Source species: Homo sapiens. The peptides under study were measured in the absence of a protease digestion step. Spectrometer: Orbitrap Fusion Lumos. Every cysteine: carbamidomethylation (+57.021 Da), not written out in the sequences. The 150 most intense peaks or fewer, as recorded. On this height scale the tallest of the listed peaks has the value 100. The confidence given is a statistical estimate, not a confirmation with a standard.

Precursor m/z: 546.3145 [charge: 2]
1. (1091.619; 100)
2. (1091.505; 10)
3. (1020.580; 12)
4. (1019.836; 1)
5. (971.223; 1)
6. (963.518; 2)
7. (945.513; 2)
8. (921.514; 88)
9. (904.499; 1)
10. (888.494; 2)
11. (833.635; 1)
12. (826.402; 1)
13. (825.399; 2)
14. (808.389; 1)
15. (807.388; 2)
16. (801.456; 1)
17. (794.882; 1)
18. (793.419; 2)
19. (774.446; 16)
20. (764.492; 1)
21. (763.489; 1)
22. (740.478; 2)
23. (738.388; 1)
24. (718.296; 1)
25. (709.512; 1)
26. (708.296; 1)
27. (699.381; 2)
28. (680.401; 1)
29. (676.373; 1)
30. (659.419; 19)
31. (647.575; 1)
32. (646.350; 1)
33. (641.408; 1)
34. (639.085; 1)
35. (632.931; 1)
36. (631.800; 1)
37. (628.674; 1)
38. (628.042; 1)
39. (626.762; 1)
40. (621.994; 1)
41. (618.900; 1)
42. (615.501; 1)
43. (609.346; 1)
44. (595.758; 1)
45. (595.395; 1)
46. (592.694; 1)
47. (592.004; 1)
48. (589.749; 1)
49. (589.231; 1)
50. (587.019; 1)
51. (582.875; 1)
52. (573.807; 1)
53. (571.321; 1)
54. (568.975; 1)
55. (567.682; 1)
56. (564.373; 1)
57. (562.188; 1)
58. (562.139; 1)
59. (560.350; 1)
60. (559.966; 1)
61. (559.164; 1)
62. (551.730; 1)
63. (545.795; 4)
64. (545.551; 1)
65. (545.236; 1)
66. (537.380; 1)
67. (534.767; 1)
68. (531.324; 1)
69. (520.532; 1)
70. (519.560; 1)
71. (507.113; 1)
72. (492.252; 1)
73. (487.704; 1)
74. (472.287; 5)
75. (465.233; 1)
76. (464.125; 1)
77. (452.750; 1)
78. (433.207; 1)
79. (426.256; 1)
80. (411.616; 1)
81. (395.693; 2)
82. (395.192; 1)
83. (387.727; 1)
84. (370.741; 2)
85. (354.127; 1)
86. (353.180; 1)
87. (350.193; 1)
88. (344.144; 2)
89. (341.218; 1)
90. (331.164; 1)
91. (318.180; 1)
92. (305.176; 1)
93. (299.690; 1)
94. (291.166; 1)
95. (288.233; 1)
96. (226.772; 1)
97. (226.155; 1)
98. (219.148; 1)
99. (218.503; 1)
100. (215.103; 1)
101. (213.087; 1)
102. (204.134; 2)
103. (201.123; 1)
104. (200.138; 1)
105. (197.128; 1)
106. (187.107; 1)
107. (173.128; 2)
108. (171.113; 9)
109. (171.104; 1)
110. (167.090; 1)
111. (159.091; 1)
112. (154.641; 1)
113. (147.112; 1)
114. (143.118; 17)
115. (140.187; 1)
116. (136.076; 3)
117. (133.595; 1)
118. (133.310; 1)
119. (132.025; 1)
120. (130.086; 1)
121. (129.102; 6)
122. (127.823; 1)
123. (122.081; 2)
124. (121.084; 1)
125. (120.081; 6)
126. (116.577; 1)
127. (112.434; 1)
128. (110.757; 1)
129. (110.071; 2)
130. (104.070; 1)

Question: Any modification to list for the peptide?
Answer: None.

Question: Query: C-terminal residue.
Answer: K (lysine).

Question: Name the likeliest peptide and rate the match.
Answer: AVFDVRLSGK
How sure: 0.99
Could also be: none close

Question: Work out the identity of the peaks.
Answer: imm(F) = 120.081, imm(F) M+1 = 121.084, y_1-18 = 129.102, y_1-17 = 130.086, a_2 = 143.118, y_1 = 147.112, b_2 = 171.113, int(LS-28) = 173.128, y_2-17 = 187.107, int(LS) = 201.123, y_2 = 204.134, int(DV) = 215.103, y_3 = 291.166, b_3 = 318.180, y_7^2+ = 387.727, b_4 = 433.207, y_8-17^2+ = 452.750, y_5 = 560.350, y_6-18 = 641.408, y_6 = 659.419, y_7 = 774.446, b_7 = 801.456, b_8 = 888.494, y_8 = 921.514, b_9 = 945.513, y_9 = 1020.580, prec = 1091.619

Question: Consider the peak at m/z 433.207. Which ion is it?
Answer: That peak, m/z 433.207, is b_4: the first 4 residues (AVFD), charge 1+.

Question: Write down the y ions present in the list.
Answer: y1, y2, y3, y5, y6, y7, y8 and y9.